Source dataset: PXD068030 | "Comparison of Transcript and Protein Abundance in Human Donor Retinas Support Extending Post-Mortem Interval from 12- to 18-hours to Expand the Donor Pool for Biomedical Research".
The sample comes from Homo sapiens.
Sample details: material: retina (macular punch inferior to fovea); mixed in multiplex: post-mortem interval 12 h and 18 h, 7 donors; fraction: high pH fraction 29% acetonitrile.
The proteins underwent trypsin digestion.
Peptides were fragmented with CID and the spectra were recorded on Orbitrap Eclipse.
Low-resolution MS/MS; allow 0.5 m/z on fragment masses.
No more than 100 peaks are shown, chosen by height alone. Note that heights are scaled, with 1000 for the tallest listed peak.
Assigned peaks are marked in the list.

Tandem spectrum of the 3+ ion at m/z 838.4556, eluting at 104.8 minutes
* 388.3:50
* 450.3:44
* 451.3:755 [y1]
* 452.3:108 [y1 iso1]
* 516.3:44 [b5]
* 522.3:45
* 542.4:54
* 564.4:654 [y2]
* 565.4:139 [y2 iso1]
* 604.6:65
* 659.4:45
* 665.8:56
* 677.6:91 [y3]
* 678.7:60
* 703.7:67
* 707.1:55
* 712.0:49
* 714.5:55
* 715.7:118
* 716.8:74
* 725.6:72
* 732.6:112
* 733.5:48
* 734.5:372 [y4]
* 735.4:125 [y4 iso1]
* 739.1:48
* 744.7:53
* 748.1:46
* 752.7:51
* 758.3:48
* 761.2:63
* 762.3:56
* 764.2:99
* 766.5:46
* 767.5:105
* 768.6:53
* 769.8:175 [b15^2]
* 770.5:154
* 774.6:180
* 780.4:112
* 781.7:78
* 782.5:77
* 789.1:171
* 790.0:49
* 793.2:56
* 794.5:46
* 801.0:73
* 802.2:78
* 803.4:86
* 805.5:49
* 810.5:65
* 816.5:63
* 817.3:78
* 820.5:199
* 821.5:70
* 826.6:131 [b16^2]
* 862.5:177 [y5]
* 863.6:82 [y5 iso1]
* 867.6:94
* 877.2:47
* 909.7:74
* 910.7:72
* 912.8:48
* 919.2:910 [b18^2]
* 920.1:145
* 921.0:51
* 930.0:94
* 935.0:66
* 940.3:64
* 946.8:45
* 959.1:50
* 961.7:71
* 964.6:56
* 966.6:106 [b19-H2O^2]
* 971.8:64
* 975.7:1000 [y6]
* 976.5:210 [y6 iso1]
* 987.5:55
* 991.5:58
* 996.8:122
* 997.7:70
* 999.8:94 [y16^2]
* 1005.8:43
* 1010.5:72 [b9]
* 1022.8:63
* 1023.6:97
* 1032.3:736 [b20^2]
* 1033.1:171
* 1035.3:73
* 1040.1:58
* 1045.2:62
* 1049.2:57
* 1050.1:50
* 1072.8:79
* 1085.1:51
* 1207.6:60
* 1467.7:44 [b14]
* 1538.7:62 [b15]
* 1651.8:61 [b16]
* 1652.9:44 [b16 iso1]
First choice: MTLVASEDYGDTLAAIQGLLK[+304.2071] (99%)
Modifications: a TMTpro tag on K21
Formula: C105[13C]7H186N24[15N]2O36S
Calculated mass: 2512.3419 Da
Bond coverage: 9 of 20
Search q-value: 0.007
From protein: Spectrin alpha chain, non-erythrocytic 1 (SPTAN1, Q13813)
Location: 1890-1910
Observed mass: 2512.345 Da
Stretches of unproven order: M1-A5, S6-Y9, G10-A14